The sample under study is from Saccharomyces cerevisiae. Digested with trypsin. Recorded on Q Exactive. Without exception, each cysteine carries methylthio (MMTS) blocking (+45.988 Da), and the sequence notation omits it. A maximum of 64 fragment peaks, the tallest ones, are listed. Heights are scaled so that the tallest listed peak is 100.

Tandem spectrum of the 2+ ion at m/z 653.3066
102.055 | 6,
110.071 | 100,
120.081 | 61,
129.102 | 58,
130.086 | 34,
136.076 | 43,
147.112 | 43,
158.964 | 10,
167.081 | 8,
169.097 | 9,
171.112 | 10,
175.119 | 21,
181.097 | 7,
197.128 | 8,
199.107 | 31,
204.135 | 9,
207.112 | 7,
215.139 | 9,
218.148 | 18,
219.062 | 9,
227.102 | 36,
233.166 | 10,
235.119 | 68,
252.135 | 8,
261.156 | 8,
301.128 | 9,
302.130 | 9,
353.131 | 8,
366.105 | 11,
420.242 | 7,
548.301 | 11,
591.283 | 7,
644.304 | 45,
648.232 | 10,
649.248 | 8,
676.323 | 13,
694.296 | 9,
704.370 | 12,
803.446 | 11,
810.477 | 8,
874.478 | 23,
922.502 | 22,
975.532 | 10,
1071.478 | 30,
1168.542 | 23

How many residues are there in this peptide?
Residues: 12.

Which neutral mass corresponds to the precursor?
Mass (neutral) 1304.599 Da, computed as (m/z − 1.00728) × 2.

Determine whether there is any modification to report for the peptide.
No, none.

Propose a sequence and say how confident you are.
#1 HPCFNLGATTAK | 99%

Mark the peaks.
- 110.071: imm H
- 120.081: imm F
- 129.102: y1-H2O
- 130.086: y1-NH3
- 147.112: y1
- 171.112: internal LG
- 218.148: y2
- 235.119: b2
- 366.105: b3-H2O
- 420.242: y4
- 548.301: y6
- 644.304: precursor-H2O++
- 922.502: y9
- 1071.478: y10
- 1168.542: y11

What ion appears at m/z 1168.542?
The ion at m/z 1168.542 is y11, corresponding to the last 11 residues (PCFNLGATTAK), charge 1+.